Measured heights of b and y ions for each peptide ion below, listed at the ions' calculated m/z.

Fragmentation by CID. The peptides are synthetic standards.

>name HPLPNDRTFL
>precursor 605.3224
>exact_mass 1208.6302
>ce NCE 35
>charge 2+
m/z,rel_int,assignment
235.1190,50,b2
348.2030,8,b3
415.7170,2,b7++
431.7245,21,y7++
466.2408,2,b8++
488.2665,5,y8++
536.3191,83,y4
539.7751,21,b9++
559.2987,3,b5
674.3256,7,b6
765.3890,1,y6
862.4418,100,y7
975.5258,63,y8
1072.5786,20,y9

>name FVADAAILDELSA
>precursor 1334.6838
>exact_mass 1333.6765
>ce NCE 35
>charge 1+
m/z,rel_int,assignment
575.2824,3,b6
647.3246,1,y6
688.3665,16,b7
760.4087,5,y7
801.4505,15,b8
831.4458,3,y8
902.4829,2,y9
916.4775,14,b9
1017.5099,6,y10
1045.5200,65,b10
1088.5470,2,y11
1158.6041,100,b11
1245.6361,73,b12

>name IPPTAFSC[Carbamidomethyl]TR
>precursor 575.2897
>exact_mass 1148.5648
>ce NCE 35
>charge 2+
m/z,rel_int,assignment
211.1441,7,b2
470.2213,19,y8++
480.2816,4,b5
518.7477,100,y9++
523.2293,3,y4
627.3501,2,b6
670.2977,6,y5
741.3348,3,y6
842.3825,2,y7
939.4353,51,y8

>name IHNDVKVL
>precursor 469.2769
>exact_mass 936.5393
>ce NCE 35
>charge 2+
m/z,rel_int,assignment
231.1703,17,y2
251.1503,50,b2
354.1954,6,b6++
359.2653,7,y3
365.1932,5,b3
403.7296,100,b7++
412.7349,51,y7++
458.3337,21,y4
480.2201,24,b4
573.3607,5,y5
579.2885,28,b5
687.4036,48,y6
707.3835,27,b6
806.4519,4,b7
824.4625,2,y7

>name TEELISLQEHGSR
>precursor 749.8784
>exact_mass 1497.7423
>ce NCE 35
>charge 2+
m/z,rel_int,assignment
231.0975,5,b2
262.1510,1,y2
319.1725,6,y3
360.1401,13,b3
456.2314,17,y4
473.2242,20,b4
513.7700,3,y9++
570.3120,12,y10++
585.2739,19,y5
586.3083,10,b5
619.3066,1,b11++
634.8333,31,y11++
673.3403,5,b6
699.3546,3,y12++
713.3325,31,y6
786.4244,2,b7
826.4166,20,y7
913.4486,100,y8
914.4829,27,b8
1026.5327,32,y9
1043.5255,3,b9
1139.6167,7,y10
1180.5845,9,b10
1237.6060,3,b11
1268.6593,4,y11
1324.6379,3,b12

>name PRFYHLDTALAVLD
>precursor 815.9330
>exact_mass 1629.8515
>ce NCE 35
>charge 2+
m/z,rel_int,assignment
551.2775,4,b9++
564.2929,2,b4
607.8195,14,b10++
643.3380,73,b11++
692.8723,100,b12++
701.3518,4,b5
702.4033,2,y7
749.4142,64,b13++
929.4628,4,b7
930.5142,2,y9
1030.5105,1,b8
1101.5476,3,b9
1214.6317,5,b10
1285.6688,4,b11
1384.7372,1,b12

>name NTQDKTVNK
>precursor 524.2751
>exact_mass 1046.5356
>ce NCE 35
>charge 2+
m/z,rel_int,assignment
216.0979,24,b2
261.1557,53,y2
344.1565,6,b3
360.2242,18,y3
416.7298,35,y7++
451.2223,6,b8++
459.1834,35,b4
461.2718,53,y4
467.2536,100,y8++
587.2784,6,b5
589.3668,71,y5
688.3260,18,b6
704.3937,71,y6
787.3945,41,b7
832.4523,65,y7
901.4374,35,b8

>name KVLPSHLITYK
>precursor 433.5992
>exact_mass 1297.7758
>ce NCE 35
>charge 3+
m/z,rel_int,assignment
147.1128,4,y1
310.1761,4,y2
319.1996,2,y5++
331.7029,25,b6++
341.2547,4,b3
387.7291,25,y6++
411.2238,12,y3
479.7715,85,y8++
495.3108,6,b9++
524.3079,33,y4
525.3395,15,b5
536.3135,100,y9++
576.8424,10,b10++
585.8477,65,y10++
637.3920,33,y5
662.3984,8,b6
774.4509,2,y6
861.4828,2,y7
958.5356,10,y8

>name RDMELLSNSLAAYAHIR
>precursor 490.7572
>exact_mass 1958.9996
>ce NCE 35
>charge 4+
m/z,rel_int,assignment
288.2030,1,y2
305.5117,2,y8+++
323.1549,8,b5++
330.1848,2,y5++
365.7034,3,y6++
372.5367,2,y10+++
379.6969,29,b6++
401.2219,13,y7++
401.5474,17,y11+++
403.1758,4,b3
423.2129,9,b7++
425.2619,2,y3
439.2421,25,y12+++
457.7640,14,y8++
476.9368,5,y13+++
501.2800,12,y9++
523.7504,8,b9++
532.2184,20,b4
558.3015,15,y10++
580.2924,2,b10++
601.8174,100,y11++
615.8110,1,b11++
645.3025,40,b5
651.3295,2,b12++
658.3595,31,y12++
659.3624,8,y5
714.9016,4,y13++
758.3865,8,b6
836.9092,1,b15++

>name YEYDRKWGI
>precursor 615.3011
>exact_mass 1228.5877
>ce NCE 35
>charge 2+
m/z,rel_int,assignment
189.1234,2,y2
293.1132,37,b2
330.2030,9,y5++
375.2027,15,y3
387.7165,1,y6++
428.2034,6,b6++
456.1765,7,b3
469.2481,100,y7++
503.2976,10,y4
521.2430,94,b7++
533.7695,24,y8++
549.7538,34,b8++
571.2035,26,b4
659.3987,58,y5
727.3046,8,b5
774.4257,20,y6
855.3995,57,b6
937.4890,60,y7
1041.4789,4,b7
1066.5316,5,y8
1098.5004,1,b8